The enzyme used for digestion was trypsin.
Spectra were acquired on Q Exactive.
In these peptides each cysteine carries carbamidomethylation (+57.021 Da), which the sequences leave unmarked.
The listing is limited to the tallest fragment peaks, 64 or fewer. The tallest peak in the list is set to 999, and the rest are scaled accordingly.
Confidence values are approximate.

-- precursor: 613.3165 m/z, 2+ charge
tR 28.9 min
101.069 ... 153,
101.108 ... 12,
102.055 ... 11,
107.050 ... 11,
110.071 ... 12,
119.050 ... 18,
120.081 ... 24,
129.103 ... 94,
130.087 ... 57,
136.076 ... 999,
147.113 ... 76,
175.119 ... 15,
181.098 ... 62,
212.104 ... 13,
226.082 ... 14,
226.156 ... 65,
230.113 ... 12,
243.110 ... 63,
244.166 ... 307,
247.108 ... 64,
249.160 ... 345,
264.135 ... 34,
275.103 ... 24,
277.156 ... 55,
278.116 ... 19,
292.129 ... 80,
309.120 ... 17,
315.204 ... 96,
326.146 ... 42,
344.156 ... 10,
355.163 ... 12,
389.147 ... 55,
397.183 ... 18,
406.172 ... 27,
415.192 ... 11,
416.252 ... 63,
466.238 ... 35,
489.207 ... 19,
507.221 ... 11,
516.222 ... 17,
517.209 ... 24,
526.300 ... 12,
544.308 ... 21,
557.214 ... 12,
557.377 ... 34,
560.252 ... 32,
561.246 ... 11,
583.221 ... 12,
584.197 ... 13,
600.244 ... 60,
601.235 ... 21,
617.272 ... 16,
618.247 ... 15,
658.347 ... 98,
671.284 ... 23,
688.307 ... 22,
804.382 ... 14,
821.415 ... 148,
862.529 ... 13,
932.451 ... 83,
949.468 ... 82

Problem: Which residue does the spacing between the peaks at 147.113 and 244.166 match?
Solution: It works out to 97.053, which fits proline (P) (residue mass 97.053).

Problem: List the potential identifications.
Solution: LYQYNQTAPK
ID confidence: near certain

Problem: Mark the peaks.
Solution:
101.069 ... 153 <?>,
101.108 ... 12 <imm(K)>,
102.055 ... 11 <?>,
107.050 ... 11 <?>,
110.071 ... 12 <?>,
119.050 ... 18 <?>,
120.081 ... 24 <?>,
129.103 ... 94 <y1-H2O>,
130.087 ... 57 <y1-NH3>,
136.076 ... 999 <imm(Y)>,
147.113 ... 76 <y1>,
175.119 ... 15 <?>,
181.098 ... 62 <?>,
212.104 ... 13 <int(QT-H2O)>,
226.082 ... 14 <?>,
226.156 ... 65 <y2-H2O>,
230.113 ... 12 <int(QT)>,
243.110 ... 63 <int(NQ)>,
244.166 ... 307 <y2>,
247.108 ... 64 <?>,
249.160 ... 345 <a2>,
264.135 ... 34 <int(YQ-CO)>,
275.103 ... 24 <?>,
277.156 ... 55 <b2>,
278.116 ... 19 <int(YN)>,
292.129 ... 80 <int(YQ)>,
309.120 ... 17 <?>,
315.204 ... 96 <y3>,
326.146 ... 42 <int(NQT-H2O)>,
344.156 ... 10 <int(NQT)>,
355.163 ... 12 <?>,
389.147 ... 55 <?>,
397.183 ... 18 <?>,
406.172 ... 27 <int(QYN)>,
415.192 ... 11 <int(NQTA)>,
416.252 ... 63 <y4>,
466.238 ... 35 <y8-H2O^2+>,
489.207 ... 19 <?>,
507.221 ... 11 <int(YNQT)>,
516.222 ... 17 <?>,
517.209 ... 24 <?>,
526.300 ... 12 <y5-H2O>,
544.308 ... 21 <y5>,
557.214 ... 12 <?>,
557.377 ... 34 <?>,
560.252 ... 32 <?>,
561.246 ... 11 <?>,
583.221 ... 12 <?>,
584.197 ... 13 <?>,
600.244 ... 60 <?>,
601.235 ... 21 <?>,
617.272 ... 16 <?>,
618.247 ... 15 <?>,
658.347 ... 98 <y6>,
671.284 ... 23 <?>,
688.307 ... 22 <?>,
804.382 ... 14 <y7-NH3>,
821.415 ... 148 <y7>,
862.529 ... 13 <?>,
932.451 ... 83 <y8-NH3>,
949.468 ... 82 <y8>